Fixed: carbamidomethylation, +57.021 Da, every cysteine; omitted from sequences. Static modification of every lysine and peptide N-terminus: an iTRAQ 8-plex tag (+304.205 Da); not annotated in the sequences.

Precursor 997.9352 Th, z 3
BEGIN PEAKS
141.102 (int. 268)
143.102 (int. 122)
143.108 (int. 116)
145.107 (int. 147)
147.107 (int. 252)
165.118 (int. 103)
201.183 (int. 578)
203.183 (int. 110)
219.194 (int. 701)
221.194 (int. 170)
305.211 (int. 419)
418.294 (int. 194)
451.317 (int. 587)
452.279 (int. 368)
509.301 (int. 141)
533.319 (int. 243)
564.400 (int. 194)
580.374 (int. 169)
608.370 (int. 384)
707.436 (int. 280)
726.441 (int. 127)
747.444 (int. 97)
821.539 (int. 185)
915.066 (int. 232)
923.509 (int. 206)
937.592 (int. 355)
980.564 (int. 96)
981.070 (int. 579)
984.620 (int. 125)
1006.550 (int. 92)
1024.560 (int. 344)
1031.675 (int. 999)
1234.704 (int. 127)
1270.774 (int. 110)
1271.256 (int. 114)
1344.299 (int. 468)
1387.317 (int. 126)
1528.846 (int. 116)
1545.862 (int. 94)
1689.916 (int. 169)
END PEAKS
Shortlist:
- FGVVSETPIFFKPIGTVIK (prob. 0.99)
PTMs: only the fixed ones
Precursor error: -4.6 ppm
Bond coverage: 12 of 18
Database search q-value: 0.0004
Protein's organism: Phaeodactylum tricornutum
Neutral mass: 2990.784 Da
Ions assigned: 451.32 -> y1, 564.40 -> y2, 821.54 -> y5, 1031.68 -> y7, 984.62 -> y12²⁺, 1270.77 -> y18²⁺, 452.28 -> b1, 509.30 -> b2, 608.37 -> b3, 707.44 -> b4, 923.51 -> b6, 1024.56 -> b7, 1234.70 -> b9, 1528.85 -> b11, 981.07 -> b12²⁺, 1271.26 -> b18²⁺, 1006.55 -> b7-H2O, 580.37 -> a3, 305.21 -> whole tag

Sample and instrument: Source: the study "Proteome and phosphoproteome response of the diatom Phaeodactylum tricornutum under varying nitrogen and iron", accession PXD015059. Sample origin: Phaeodactylum tricornutum. The sample was digested using trypsin. Measured on LTQ Orbitrap Velos.